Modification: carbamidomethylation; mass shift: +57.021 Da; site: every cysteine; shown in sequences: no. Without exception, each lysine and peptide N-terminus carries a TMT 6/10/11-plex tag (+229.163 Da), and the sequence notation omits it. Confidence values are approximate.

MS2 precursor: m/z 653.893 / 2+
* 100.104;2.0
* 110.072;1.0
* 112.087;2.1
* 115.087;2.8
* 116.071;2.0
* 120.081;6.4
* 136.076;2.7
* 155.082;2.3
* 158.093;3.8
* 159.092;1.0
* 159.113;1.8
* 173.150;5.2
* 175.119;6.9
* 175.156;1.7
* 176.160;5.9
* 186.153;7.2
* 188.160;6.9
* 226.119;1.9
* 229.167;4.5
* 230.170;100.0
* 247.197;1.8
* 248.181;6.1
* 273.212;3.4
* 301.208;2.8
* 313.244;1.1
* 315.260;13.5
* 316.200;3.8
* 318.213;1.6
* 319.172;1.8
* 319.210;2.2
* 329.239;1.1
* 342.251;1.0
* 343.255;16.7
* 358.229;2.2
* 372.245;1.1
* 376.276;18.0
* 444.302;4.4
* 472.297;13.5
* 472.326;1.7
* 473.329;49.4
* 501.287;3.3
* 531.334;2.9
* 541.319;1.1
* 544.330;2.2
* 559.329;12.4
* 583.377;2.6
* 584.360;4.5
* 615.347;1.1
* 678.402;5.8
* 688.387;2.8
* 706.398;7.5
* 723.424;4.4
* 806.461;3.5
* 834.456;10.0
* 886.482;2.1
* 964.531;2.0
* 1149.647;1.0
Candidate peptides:
* LESFQPK - 99%
Modifications: only the fixed ones; Molecular formula: C55[13C]8H101N11[15N]2O16; Matched intensity: 73%; Cleavages seen: 6 of 6; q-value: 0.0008; Measured neutral mass: 1305.771 Da
Ion assignments: 120.081 [F immonium] | 226.119 [int QP] | 230.170 [cleaved tag] | 315.260 [a1] | 343.255 [b1] | 376.276 [y1] | 444.302 [a2] | 472.297 [b2] | 473.329 [y2] | 531.334 [a3] | 541.319 [b3-H2O] | 559.329 [b3] | 583.377 [y3-H2O] | 584.360 [y3-NH3] | 678.402 [a4] | 688.387 [b4-H2O] | 706.398 [b4] | 806.461 [a5] | 834.456 [b5] | 964.531 [y6]

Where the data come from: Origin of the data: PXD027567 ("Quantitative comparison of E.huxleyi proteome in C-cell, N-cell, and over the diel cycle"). The sample under study is from Emiliania huxleyi. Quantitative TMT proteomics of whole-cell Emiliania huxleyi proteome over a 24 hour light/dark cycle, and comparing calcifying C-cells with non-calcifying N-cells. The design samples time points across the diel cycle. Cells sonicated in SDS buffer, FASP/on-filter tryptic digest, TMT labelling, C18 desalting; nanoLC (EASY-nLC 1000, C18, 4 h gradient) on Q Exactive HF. For digestion, trypsin was used. The peptide ions were fragmented by HCD; the mass spectrometer was Q Exactive HF.